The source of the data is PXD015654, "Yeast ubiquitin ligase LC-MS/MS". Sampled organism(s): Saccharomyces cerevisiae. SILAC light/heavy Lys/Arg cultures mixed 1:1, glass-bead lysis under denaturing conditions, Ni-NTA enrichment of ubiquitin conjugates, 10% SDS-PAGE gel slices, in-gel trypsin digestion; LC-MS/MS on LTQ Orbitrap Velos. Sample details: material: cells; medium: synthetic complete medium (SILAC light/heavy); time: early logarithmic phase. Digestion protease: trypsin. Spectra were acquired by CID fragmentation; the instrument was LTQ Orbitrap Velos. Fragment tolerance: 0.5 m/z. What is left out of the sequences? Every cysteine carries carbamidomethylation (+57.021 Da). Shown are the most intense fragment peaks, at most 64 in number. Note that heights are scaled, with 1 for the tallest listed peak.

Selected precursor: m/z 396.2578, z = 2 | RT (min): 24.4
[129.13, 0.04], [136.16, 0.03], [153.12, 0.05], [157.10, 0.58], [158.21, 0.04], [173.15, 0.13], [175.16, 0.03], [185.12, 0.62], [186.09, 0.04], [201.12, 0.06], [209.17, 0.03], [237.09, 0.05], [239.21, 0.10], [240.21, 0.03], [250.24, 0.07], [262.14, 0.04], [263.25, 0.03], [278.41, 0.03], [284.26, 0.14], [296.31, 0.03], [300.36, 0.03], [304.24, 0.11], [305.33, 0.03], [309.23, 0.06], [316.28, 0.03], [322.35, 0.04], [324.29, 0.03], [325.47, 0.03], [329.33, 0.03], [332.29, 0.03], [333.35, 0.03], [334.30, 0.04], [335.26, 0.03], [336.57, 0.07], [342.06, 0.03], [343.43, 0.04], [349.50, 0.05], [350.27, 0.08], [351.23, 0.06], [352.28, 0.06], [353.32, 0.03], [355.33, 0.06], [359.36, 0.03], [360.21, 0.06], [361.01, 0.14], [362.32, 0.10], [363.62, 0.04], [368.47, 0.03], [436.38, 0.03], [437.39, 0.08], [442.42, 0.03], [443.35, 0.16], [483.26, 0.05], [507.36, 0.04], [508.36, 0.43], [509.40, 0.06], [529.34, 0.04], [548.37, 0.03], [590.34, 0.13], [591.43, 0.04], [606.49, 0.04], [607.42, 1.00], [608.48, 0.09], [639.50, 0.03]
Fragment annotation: 153.12 is y1 +K[+6.0201], 309.23 is y3 +GV, 437.39 is y4 +Q, 508.36 is y5 +A, 607.42 is y6 +V, 304.24 is y6++, 361.01 is y7++ +L, 185.12 is b2 +AL, 284.26 is b3 +V, 355.33 is b4 +A, 483.26 is b5 +Q, 639.50 is b7 +GV, 136.16 is y1-NH3, 590.34 is y6-NH3, 157.10 is a2, 509.40 is y5 isotope, 591.43 is y6-NH3 isotope, 608.48 is y6 isotope
Likeliest peptide: ALVAQGVK[+6.0201] (firm, 99%)
Modifications: a heavy SILAC label on K8 | Formula: C29[13C]6H64N10O10 | Explained intensity: 63% | Cleavages seen: 6 of 7 | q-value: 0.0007 | Protein: NADP-specific glutamate dehydrogenase 1 (GDH1, P07262) | Taxon: Saccharomyces cerevisiae | Measured neutral mass: 790.501 Da